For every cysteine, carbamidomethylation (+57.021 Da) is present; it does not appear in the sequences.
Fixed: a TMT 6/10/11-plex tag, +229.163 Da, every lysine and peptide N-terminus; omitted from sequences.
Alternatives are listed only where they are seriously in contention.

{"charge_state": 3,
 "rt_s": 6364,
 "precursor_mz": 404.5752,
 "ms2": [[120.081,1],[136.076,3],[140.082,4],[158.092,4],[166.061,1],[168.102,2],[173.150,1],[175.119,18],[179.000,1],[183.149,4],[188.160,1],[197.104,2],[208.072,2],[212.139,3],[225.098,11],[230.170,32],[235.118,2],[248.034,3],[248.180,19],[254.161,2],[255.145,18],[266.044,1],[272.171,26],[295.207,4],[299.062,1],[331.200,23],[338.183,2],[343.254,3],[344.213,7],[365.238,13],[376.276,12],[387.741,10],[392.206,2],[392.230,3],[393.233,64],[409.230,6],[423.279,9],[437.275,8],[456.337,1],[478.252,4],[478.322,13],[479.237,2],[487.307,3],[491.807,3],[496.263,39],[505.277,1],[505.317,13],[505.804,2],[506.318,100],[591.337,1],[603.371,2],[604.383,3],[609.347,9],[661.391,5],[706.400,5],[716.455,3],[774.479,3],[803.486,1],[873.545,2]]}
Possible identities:
#1 YLPISHPR - 0.99
Modifications: only the fixed ones
Elemental formula: C54[13C]4H91N14[15N]O13
Bond coverage: 7 of 7
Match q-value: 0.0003
Protein's organism: Homo sapiens
What each peak is: 175.119 = y1, 272.171 = y2, 409.230 = y3, 496.263 = y4, 609.347 = y5, 706.400 = y6, 393.233 = b1, 506.318 = b2, 603.371 = b3, 716.455 = b4, 803.486 = b5, 158.092 = y1-NH3, 254.161 = y2-H2O, 255.145 = y2-NH3, 392.206 = y3-NH3, 478.252 = y4-H2O, 479.237 = y4-NH3, 591.337 = y5-H2O, 365.238 = a1, 478.322 = a2, 197.104 = SH-CO internal, 225.098 = SH internal, 235.118 = HP internal, 338.183 = ISH internal, 136.076 = imm(Y), 230.170 = tag ion

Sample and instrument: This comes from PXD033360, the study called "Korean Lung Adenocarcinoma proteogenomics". Species: Homo sapiens. The sample: material: lung tissue; clinical group: never-smoker lung adenocarcinoma without EGFR or ALK alteration; extract: tryptic peptides, high-pH reversed-phase fraction, global proteome; fraction: 14. Digested with trypsin. Run on Q Exactive, fragmented with HCD.